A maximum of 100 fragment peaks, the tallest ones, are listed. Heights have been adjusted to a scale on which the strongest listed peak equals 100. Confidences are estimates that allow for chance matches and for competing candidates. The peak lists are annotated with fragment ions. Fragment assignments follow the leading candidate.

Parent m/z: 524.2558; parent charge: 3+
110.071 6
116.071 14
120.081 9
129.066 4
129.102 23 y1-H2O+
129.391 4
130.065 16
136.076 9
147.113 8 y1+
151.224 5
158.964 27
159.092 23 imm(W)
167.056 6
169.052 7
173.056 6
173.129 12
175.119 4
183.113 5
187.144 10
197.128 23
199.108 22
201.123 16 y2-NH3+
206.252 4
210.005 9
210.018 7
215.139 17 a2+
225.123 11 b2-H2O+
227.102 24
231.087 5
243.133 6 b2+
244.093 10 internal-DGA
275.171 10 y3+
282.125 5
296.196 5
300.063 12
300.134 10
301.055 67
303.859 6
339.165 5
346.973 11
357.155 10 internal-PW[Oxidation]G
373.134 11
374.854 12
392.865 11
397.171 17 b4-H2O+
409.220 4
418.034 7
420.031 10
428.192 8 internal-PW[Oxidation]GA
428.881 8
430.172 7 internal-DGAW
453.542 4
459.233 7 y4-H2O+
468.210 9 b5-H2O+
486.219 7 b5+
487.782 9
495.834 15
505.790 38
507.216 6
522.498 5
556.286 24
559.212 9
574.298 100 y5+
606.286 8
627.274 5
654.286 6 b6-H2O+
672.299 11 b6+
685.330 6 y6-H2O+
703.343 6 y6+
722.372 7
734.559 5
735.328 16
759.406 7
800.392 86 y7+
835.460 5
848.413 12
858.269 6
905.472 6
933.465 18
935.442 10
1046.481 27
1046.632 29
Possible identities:
1. EIDGAWVPEPW[Oxidation]GAK [moderate, 65%]
2. EIDGAWVPEP[Oxidation]WGAK [very weak, 5%]
These differ only in where the modification sits.

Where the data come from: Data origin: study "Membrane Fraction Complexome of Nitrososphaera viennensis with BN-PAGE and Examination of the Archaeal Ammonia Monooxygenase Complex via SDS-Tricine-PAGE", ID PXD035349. Derived from Nitrososphaera viennensis EN76. Experimental condition: strain: EN76; material: membrane fraction; medium: freshwater medium with ammonium chloride and pyruvate; setting: continuous bioreactor culture; extract: n-dodecyl-beta-D-maltoside solubilised membrane proteins, gel bands. Digestion: trypsin. Data were collected on Q Exactive HF. Where isotope peaks gave a fragment's charge, it was converted to its singly charged m/z.